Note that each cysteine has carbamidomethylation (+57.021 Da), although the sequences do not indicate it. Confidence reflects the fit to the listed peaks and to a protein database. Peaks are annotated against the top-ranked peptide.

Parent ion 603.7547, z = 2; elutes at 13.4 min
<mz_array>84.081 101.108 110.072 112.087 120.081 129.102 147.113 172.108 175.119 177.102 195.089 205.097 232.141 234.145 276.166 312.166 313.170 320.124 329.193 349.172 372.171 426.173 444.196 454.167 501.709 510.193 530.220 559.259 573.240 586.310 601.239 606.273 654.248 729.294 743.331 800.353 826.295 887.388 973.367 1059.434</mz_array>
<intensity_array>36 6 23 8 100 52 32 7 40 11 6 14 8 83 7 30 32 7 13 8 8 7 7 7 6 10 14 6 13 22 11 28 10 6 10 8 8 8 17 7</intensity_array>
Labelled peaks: y1+ = 147.113, y2+ = 234.145, y3+ = 349.172, y6+ = 606.273, y7+ = 743.331, y7++ = 372.171, y8+ = 800.353, y9+ = 887.388, y9++ = 444.196, y10++ = 501.709, y11+ = 1059.434, y11++ = 530.220, b2+ = 205.097, b3+ = 320.124, b6+ = 601.239, b8+ = 729.294, b10+ = 973.367, y1-H2O+ = 129.102, a2+ = 177.102, a6+ = 573.240, GH internal = 195.089, Imm-K-NH3 = 84.081, Imm-K = 101.108, Imm-H = 110.072, Imm-F = 120.081
ID: FGDSGHGAEDSK
Match probability: 99%
Other candidates: n/a
Monoisotopic mass: 1205.4949 Da
Bond coverage: 10 of 11
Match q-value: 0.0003
Measured neutral mass: 1205.495 Da
Order not shown by the fragments: G7-A8

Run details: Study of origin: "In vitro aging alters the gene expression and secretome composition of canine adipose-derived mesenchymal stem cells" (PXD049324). The sample is from Canis lupus familiaris. Experimental condition: strain: adipose-derived mesenchymal stem cells; material: secretome (conditioned culture medium); health: healthy donor; medium: serum-free DMEM low glucose, 48 h; extract: TCA/deoxycholate protein precipitation, trypsin digest. Protease for the digest: trypsin. For these measurements the instrument was Q Exactive Plus.